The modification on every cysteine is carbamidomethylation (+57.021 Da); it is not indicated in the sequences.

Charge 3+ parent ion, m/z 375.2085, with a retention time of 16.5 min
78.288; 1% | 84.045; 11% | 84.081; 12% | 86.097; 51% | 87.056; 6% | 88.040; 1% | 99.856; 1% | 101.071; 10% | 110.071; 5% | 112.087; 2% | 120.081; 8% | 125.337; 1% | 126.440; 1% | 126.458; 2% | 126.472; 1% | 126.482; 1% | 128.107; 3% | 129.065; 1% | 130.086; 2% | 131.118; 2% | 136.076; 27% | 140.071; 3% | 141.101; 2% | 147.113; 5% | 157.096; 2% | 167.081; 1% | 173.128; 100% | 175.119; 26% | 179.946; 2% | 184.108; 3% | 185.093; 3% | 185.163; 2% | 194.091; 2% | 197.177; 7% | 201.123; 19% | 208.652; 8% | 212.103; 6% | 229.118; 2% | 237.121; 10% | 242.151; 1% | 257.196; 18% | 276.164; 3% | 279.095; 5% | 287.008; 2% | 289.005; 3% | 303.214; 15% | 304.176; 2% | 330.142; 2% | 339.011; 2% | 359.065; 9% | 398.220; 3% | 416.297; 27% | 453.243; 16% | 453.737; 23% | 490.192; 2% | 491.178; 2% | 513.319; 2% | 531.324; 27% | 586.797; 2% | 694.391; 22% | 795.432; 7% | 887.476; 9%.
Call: SLQTYDLKR, 0.99
PTMs: none | Error: +0.3 ppm | Intensity explained: 75% | Cleavages seen: 7 of 8 | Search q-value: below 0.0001 | Protein's organism: Sordaria macrospora | Residues the ladder does not order: S1-L2
Assignments: 84.045 Q-NH3 immonium, 84.081 K-NH3 immonium, 86.097 L/I immonium, 88.040 D immonium, 101.071 Q immonium, 112.087 R-NH3 immonium, 136.076 Y immonium, 173.128 a2, 175.119 y1, 201.123 b2, 208.652 y3^2, 229.118 int DL, 242.151 int LQ, 279.095 int YD, 303.214 y2, 398.220 y6^2, 416.297 y3, 453.243 y7-H2O^2, 453.737 y7-NH3^2, 513.319 y4-H2O, 531.324 y4, 694.391 y5, 795.432 y6

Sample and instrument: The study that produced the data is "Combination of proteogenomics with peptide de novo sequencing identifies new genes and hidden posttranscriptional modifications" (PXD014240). The sample derives from Sordaria macrospora. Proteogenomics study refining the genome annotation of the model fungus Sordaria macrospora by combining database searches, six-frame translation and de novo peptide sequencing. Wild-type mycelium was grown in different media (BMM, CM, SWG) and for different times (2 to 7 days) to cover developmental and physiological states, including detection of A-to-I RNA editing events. Sample conditions: strain: R19027 (wild type); genotype: wild type; genome: PRJNA391581; material: mycelium; time: 7 days; medium: BMM liquid medium; method: trypsin digestion, pH 8. Digestion protease: trypsin.